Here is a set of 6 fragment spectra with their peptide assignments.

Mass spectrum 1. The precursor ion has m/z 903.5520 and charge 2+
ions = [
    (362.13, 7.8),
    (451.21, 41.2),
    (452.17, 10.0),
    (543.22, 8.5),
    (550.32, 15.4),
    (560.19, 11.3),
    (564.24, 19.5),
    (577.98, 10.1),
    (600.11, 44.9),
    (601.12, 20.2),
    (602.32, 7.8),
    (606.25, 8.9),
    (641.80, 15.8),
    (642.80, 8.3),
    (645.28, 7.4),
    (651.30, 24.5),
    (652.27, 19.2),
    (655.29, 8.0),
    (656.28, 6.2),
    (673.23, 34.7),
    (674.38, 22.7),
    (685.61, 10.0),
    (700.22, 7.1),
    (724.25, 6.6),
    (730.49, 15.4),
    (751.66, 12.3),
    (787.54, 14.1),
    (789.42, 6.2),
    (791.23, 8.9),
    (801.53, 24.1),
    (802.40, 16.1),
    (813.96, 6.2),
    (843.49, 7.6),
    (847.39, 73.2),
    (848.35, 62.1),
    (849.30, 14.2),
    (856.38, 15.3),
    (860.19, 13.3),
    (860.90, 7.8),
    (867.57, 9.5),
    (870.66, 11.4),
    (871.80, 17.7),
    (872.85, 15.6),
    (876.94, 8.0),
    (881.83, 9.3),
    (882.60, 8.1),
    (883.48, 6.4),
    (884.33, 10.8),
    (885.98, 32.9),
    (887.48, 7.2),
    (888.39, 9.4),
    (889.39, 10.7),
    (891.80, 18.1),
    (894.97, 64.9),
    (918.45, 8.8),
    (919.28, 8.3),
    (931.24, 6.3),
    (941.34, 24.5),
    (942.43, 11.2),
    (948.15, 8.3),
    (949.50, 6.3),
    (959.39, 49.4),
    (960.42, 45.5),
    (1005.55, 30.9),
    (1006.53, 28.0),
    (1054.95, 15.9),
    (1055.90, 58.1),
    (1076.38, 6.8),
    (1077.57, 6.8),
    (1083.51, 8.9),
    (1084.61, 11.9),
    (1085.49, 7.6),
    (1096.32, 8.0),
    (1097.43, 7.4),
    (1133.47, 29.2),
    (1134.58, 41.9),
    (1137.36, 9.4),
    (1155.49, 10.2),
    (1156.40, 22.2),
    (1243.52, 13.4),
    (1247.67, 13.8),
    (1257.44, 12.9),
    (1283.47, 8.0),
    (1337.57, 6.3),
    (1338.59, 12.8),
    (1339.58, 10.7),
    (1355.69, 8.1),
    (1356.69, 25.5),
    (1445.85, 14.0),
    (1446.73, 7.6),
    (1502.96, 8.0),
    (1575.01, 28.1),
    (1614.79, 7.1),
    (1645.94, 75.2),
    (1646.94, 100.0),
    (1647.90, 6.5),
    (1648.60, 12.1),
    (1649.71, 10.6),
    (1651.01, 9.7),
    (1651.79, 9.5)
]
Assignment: (+304.21)-GPTLGASAPVTVK(+304.21)
Estimated confidence: 0.99
Monoisotopic mass: 1805.0908 Da
Share of listed intensity explained: 27%
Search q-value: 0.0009
Assignments: 362.13 -> b1; 451.21 -> y1; 452.17 -> y1 isotope; 550.32 -> y2; 560.19 -> b3; 645.28 -> a4; 651.30 -> y3; 655.29 -> b4-H2O; 673.23 -> b4; 847.39 -> y5; 888.39 -> b7; 894.97 -> prec-H2O²⁺; 918.45 -> y6; 941.34 -> b8-H2O; 942.43 -> b8-H2O isotope; 959.39 -> b8; 1005.55 -> y7; 1133.47 -> y9; 1155.49 -> b10; 1337.57 -> b12-H2O; 1355.69 -> b12

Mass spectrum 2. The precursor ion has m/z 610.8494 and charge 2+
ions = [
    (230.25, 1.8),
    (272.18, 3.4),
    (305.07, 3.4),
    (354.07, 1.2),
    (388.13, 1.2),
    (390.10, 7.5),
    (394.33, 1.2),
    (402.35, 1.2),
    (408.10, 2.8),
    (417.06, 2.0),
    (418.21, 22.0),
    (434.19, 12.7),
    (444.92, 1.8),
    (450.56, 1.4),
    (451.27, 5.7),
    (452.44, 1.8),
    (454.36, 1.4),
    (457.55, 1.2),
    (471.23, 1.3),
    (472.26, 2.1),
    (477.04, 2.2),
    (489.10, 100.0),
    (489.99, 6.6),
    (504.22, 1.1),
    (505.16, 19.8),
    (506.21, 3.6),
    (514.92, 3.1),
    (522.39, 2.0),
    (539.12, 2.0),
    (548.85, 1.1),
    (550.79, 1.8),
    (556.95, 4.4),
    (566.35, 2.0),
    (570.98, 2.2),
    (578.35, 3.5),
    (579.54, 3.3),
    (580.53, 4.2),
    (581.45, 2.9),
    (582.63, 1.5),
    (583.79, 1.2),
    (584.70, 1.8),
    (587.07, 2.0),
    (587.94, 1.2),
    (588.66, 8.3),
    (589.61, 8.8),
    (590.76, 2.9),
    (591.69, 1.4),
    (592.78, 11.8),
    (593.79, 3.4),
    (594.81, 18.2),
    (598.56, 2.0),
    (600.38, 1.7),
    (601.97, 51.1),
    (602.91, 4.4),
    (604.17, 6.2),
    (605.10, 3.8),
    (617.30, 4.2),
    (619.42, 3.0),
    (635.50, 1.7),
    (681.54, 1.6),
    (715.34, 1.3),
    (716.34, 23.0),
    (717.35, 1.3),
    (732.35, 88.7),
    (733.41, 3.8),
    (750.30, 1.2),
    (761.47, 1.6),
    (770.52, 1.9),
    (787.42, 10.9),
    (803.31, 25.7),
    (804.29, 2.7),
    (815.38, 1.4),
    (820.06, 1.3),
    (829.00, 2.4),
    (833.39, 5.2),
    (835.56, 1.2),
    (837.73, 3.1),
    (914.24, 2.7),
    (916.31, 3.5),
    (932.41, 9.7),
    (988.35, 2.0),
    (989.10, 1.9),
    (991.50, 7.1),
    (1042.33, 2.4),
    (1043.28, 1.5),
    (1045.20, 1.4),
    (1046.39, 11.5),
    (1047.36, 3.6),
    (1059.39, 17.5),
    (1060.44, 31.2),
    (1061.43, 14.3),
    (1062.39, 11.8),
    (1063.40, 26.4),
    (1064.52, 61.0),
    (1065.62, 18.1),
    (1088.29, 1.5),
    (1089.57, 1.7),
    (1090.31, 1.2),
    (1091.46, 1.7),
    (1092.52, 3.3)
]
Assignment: (+304.21)-IAQDTVNR
Estimated confidence: 0.99
Monoisotopic mass: 1219.6845 Da
Share of listed intensity explained: 44%
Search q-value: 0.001
Assignments: 272.18 -> y2-NH3; 390.10 -> a1; 418.21 -> b1; 489.10 -> y4; 489.99 -> y4 isotope; 601.97 -> prec-H2O²⁺; 604.17 -> y5; 617.30 -> b3; 732.35 -> y6 or b4; 803.31 -> y7; 804.29 -> y7 isotope; 833.39 -> b5; 932.41 -> b6; 1046.39 -> b7; 1047.36 -> b7 isotope

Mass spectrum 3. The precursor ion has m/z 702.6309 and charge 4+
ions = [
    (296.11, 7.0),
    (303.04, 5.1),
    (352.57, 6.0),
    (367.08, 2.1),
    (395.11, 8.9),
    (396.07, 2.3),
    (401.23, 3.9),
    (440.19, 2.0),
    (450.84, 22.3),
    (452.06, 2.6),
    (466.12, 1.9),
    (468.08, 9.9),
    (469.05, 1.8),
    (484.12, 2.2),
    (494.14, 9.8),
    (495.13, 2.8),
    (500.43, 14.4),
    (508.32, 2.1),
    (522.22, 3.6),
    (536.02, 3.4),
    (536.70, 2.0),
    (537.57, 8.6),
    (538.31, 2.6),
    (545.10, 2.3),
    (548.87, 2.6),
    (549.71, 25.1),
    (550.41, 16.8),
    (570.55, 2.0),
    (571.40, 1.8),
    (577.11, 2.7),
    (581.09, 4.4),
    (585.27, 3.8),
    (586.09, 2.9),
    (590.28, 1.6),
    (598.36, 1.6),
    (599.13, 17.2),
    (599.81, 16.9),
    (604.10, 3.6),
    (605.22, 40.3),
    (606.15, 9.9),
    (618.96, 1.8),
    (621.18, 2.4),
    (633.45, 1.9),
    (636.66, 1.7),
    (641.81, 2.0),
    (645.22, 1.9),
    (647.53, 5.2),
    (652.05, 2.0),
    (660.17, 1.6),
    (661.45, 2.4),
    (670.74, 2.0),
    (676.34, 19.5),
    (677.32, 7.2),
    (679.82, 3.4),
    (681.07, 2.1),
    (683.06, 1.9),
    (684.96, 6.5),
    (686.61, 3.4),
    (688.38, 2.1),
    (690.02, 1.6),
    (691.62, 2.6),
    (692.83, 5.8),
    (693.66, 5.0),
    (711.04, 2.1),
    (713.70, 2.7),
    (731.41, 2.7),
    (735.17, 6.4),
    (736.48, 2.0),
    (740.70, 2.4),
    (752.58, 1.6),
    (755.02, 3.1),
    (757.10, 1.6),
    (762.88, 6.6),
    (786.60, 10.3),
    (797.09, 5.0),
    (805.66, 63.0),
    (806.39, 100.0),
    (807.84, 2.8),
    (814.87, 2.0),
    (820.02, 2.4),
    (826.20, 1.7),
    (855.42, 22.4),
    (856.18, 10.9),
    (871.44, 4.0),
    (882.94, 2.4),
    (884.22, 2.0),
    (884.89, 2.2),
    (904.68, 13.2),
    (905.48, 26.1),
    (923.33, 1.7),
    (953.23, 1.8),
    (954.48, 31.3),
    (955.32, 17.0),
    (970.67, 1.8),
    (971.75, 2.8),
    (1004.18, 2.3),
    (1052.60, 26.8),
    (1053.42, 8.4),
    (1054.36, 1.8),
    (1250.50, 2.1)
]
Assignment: (+304.21)-YHVPVVVVPEGSASDTHEQAILR
Estimated confidence: 0.99
Monoisotopic mass: 2806.4938 Da
Share of listed intensity explained: 42%
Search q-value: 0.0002
Assignments: 440.19 -> a1; 450.84 -> b5²⁺; 468.08 -> b1; 469.05 -> b1 isotope; 500.43 -> b6²⁺; 537.57 -> y15³⁺; 549.71 -> b7²⁺; 599.81 -> b8²⁺; 605.22 -> b2; 606.15 -> b2 isotope; 676.34 -> a3; 692.83 -> y13²⁺; 805.66 -> y15²⁺; 820.02 -> b13²⁺; 855.42 -> y16²⁺; 954.48 -> y18²⁺; 1004.18 -> y19²⁺; 1052.60 -> y20²⁺

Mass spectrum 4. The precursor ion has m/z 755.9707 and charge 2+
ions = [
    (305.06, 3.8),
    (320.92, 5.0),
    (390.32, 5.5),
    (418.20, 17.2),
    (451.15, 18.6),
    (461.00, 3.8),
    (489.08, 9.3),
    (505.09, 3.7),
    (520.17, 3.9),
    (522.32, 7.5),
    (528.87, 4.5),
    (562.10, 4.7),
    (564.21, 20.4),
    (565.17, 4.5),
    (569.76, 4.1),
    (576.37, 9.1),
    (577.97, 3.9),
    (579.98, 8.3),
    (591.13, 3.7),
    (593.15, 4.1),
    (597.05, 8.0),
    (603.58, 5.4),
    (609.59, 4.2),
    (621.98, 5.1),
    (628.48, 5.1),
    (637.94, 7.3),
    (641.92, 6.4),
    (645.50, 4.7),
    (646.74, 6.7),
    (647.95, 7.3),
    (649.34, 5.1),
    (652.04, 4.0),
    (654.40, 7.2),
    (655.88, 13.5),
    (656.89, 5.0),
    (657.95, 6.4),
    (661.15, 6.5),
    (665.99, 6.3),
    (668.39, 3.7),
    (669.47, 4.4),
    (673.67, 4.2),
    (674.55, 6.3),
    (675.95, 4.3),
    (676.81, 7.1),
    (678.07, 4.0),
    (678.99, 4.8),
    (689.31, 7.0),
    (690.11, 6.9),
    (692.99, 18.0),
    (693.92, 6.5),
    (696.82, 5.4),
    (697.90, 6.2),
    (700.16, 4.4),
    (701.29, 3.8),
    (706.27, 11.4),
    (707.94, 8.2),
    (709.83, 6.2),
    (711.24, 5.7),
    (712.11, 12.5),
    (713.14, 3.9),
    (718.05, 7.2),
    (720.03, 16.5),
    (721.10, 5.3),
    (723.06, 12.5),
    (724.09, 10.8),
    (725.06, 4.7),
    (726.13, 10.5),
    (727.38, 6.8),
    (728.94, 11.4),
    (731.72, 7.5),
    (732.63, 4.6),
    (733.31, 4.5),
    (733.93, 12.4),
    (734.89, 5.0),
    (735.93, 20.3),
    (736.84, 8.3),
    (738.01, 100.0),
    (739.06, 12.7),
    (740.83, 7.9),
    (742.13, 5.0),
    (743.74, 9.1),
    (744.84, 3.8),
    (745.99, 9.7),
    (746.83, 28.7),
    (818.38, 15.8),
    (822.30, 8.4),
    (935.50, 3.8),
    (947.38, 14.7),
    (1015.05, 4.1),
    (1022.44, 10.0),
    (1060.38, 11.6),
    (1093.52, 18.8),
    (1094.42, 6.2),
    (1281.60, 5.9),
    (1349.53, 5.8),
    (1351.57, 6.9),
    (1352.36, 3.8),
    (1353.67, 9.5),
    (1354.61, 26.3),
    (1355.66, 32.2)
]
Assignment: (+304.21)-LASLEELK(+304.21)
Estimated confidence: 0.99
Monoisotopic mass: 1509.9263 Da
Share of listed intensity explained: 22%
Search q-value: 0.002
Assignments: 418.20 -> b1; 451.15 -> y1; 489.08 -> b2; 564.21 -> y2; 565.17 -> y2 isotope; 576.37 -> b3; 689.31 -> b4; 746.83 -> prec-H2O²⁺; 818.38 -> b5; 822.30 -> y4; 935.50 -> y5; 947.38 -> b6; 1022.44 -> y6; 1060.38 -> b7; 1093.52 -> y7; 1094.42 -> y7 isotope

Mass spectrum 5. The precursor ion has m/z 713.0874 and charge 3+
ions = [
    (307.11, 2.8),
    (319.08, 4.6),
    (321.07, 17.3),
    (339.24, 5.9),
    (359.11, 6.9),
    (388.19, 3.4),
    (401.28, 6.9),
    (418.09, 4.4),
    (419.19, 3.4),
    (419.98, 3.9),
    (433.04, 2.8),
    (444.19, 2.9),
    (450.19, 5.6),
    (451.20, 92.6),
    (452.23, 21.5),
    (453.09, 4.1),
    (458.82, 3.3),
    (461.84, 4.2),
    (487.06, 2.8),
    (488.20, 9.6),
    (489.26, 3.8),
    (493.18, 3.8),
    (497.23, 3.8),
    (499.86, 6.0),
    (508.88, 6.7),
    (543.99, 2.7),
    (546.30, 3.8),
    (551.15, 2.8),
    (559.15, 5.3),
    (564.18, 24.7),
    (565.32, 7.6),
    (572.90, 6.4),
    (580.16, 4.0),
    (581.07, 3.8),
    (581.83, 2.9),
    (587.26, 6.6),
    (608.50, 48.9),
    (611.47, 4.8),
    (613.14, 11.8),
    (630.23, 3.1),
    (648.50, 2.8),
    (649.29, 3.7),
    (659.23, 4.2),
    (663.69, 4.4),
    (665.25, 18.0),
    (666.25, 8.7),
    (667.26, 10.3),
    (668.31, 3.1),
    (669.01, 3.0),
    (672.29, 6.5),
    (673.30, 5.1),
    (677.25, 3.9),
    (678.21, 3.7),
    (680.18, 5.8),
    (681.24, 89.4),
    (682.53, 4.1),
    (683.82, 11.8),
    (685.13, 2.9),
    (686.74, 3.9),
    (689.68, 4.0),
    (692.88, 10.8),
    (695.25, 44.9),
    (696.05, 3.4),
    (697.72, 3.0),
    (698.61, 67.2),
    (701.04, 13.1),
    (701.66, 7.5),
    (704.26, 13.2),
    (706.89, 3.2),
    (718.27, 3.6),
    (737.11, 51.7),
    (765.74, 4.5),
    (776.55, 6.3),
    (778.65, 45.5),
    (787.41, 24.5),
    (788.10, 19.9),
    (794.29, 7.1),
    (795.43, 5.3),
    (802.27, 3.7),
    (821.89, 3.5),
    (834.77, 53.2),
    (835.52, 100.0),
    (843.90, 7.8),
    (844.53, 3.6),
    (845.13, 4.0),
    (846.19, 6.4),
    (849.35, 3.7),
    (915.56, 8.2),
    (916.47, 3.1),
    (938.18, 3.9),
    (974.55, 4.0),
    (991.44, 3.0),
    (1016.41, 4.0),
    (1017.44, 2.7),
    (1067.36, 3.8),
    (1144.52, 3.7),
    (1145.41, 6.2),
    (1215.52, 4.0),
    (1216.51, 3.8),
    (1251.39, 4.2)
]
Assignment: (+304.21)-LQQQLTQAQETLK(+304.21)
Estimated confidence: 0.99
Monoisotopic mass: 2136.2400 Da
Share of listed intensity explained: 39%
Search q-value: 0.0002
Assignments: 418.09 -> b1; 451.20 -> y1; 452.23 -> y1 isotope; 488.20 -> y6-H2O²⁺; 564.18 -> y2; 565.32 -> y2 isotope; 608.50 -> b8²⁺; 665.25 -> y3; 666.25 -> y3 isotope; 737.11 -> b10²⁺; 778.65 -> b11-H2O²⁺; 787.41 -> b11²⁺ or y11-H2O²⁺; 794.29 -> y4; 802.27 -> b4; 834.77 -> b12-H2O²⁺; 915.56 -> b5; 916.47 -> b5 isotope; 1016.41 -> b6; 1017.44 -> b6 isotope; 1144.52 -> b7; 1215.52 -> b8; 1216.51 -> b8 isotope

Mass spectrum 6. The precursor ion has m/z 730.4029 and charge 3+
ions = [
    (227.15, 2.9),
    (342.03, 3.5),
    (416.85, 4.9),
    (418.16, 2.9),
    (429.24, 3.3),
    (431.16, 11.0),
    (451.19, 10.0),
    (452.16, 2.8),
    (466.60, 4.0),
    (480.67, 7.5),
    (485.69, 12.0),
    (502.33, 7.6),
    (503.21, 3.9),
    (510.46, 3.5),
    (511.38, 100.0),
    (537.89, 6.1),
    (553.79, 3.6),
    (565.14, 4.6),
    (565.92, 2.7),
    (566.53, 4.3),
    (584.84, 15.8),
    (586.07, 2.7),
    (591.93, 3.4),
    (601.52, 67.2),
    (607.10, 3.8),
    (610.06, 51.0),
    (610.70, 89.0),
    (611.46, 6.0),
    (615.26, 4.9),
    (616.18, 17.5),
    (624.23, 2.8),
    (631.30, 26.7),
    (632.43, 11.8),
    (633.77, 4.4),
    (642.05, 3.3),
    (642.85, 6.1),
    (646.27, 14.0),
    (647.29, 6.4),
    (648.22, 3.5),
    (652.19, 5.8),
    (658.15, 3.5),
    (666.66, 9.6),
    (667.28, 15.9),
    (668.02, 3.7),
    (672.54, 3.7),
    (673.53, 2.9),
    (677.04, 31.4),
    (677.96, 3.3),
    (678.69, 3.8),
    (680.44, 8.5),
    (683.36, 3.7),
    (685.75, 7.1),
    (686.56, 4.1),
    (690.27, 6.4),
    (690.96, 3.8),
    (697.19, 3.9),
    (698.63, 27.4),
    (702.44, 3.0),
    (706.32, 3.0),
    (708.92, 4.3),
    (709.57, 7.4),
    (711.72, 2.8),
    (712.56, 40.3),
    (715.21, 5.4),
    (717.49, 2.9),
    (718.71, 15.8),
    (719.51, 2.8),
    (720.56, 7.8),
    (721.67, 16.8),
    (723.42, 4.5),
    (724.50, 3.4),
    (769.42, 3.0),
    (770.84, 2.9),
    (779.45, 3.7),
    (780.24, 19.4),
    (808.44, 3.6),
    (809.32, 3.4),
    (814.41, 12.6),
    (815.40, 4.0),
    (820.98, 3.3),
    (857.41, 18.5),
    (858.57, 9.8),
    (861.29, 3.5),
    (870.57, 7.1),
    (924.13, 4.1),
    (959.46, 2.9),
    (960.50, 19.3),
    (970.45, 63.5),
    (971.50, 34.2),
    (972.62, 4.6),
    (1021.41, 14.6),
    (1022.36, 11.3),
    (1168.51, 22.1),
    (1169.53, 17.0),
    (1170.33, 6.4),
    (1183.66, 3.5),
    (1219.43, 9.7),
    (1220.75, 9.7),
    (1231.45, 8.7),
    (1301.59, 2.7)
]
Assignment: (+304.21)-INVPELPTPDEDNK(+304.21)
Estimated confidence: 0.99
Monoisotopic mass: 2188.1873 Da
Share of listed intensity explained: 45%
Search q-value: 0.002
Assignments: 418.16 -> b1; 451.19 -> y1; 452.16 -> y1 isotope; 485.69 -> b6²⁺; 511.38 -> y6²⁺; 584.84 -> b8²⁺; 610.70 -> y8²⁺; 631.30 -> b3; 632.43 -> b3 isotope; 667.28 -> y9²⁺; 680.44 -> y3; 780.24 -> y11²⁺; 857.41 -> b5; 858.57 -> b5 isotope; 970.45 -> b6; 971.50 -> b6 isotope; 1021.41 -> y6; 1022.36 -> y6 isotope; 1168.51 -> b8; 1169.53 -> b8 isotope; 1219.43 -> y8

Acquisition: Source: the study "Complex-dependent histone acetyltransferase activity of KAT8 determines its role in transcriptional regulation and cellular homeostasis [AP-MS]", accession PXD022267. The sample was taken from Homo sapiens. Cleaved with trypsin. Tandem mass spectra were obtained on Orbitrap Fusion Lumos by means of CID fragmentation. Expect fragment mass errors of up to 0.5 m/z.